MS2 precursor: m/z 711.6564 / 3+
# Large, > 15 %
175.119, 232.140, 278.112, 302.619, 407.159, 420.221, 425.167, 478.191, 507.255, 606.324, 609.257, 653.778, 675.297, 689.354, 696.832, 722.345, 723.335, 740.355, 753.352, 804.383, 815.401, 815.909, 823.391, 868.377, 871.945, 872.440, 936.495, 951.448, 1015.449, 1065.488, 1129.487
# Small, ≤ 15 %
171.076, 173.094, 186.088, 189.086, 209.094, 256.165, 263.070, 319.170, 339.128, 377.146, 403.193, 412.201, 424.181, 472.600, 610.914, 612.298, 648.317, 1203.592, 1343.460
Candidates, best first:
- QPDTANLTYNFDM(+15.99)VSTSGR | 0.99
Elemental formula: C89H137N25O34S; Calculated monoisotopic mass: 2131.9480 Da; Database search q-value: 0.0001; Measured neutral mass: 2131.947 Da; Order not fixed by the main ion series: Q1-L7, T8-Y9
Interpreted peaks:
ion	m/z
y1 +R	175.119
y2 +G	232.140
y3 +S	319.170
y4 +T	420.221
y5 +S	507.255
y6 +V	606.324
y7 +M(+15.99)	753.352
y8 +D	868.377
y9 +F	1015.449
y10 +N	1129.487
b7	740.355
y4-NH3	403.193
y7-CH4SO	689.354
y8-CH4SO	804.383
y9-CH4SO	951.448
y10-CH4SO	1065.488
b2-NH3	209.094
b4-H2O	424.181
b4-NH3	425.167
b6-H2O	609.257
b7-H2O	722.345
b7-NH3	723.335
b8-H2O	823.391
int(ST-H2O)	171.076
int(TA)	173.094
int(AN)	186.088
int(ST)	189.086
int(DM(+15.99))	263.070
int(YN)	278.112
int(NFD)	377.146
int(PDTANL)	612.298

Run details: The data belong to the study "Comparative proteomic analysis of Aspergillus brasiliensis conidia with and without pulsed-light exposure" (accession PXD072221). The sample was obtained from Aspergillus brasiliensis CBS 101740. Conditions of this sample: strain: CBS 101740; material: conidia; treatment: untreated control; dose: 0 J/cm2. Digestion enzyme: trypsin. The mass spectrometer was Q Exactive HF.